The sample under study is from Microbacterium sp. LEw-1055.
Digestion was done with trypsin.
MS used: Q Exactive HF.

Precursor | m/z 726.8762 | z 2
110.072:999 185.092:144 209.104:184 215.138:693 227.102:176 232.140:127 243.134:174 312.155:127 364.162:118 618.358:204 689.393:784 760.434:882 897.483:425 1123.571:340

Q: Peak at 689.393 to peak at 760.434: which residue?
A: gap=71.041; residue=alanine (A); residue mass=71.037

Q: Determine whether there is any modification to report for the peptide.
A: No reportable modification.

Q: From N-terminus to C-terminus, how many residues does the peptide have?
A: Number of residues: 14.

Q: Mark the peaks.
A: immonium H (110.072) | internal SP (185.092) | internal HA (209.104) | a2 (215.138) | internal PE (227.102) | y2 (232.140) | b2 (243.134) | b3-H2O (312.155) | internal PEH (364.162) | y6 (618.358) | y7 (689.393) | y8 (760.434) | y9 (897.483) | y11 (1123.571)

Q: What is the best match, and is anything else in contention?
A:
1. ELSPEHAATLTAGR, 0.99

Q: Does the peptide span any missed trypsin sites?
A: None present.